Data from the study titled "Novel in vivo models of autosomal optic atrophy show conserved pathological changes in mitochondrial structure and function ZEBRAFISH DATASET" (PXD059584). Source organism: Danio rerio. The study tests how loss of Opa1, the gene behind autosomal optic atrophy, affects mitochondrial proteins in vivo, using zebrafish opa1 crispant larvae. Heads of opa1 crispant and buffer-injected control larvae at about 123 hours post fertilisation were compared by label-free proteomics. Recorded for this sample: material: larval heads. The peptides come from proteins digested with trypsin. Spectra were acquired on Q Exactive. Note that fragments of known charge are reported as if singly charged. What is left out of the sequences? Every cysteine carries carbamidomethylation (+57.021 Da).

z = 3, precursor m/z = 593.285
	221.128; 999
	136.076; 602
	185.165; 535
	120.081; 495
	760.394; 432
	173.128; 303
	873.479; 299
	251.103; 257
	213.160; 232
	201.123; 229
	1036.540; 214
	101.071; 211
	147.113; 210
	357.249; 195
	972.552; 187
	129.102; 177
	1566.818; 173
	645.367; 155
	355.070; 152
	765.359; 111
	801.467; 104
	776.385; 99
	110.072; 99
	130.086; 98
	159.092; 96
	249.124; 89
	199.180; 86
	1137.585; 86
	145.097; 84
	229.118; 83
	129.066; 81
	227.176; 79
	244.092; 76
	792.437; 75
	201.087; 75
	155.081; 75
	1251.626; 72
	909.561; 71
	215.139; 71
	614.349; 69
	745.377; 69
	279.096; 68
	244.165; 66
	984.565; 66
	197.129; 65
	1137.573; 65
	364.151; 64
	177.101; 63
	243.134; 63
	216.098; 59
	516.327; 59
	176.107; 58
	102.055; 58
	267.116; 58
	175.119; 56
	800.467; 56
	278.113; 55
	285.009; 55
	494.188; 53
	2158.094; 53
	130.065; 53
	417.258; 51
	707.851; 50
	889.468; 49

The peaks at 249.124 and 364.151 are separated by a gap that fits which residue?
With a residue mass of 115.027, aspartate (D) matches the gap of 115.027.

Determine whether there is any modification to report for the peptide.
Nope.

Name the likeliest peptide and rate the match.
TFDYNTYIDEVNRK
Posterior probability: 0.99
Alternatives: none in contention

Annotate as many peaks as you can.
147.11 y1 | 417.26 y3 | 516.33 y4 | 645.37 y5 | 760.39 y6 | 873.48 y7 | 1036.54 y8 | 1137.59 y9 | 1251.63 y10 | 707.85 y11²⁺ | 765.36 y12²⁺ | 249.12 b2 | 364.15 b3 | 129.10 y1-H2O | 130.09 y1-NH3 | 221.13 a2 | 201.12 int(ID-CO) | 216.10 int(NT) | 229.12 int(ID) | 251.10 int(DY-CO) | 278.11 int(YN) | 279.10 int(DY) | 494.19 int(DYNT) | 102.06 immonium E | 120.08 immonium F | 136.08 immonium Y

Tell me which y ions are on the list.
y1, y3, y4, y5, y6, y7, y8, y9, y10, y11 and y12.

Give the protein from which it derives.
Apolipoprotein B-100 (apoba, A0A8N7T7N7), residues 2379 to 2392.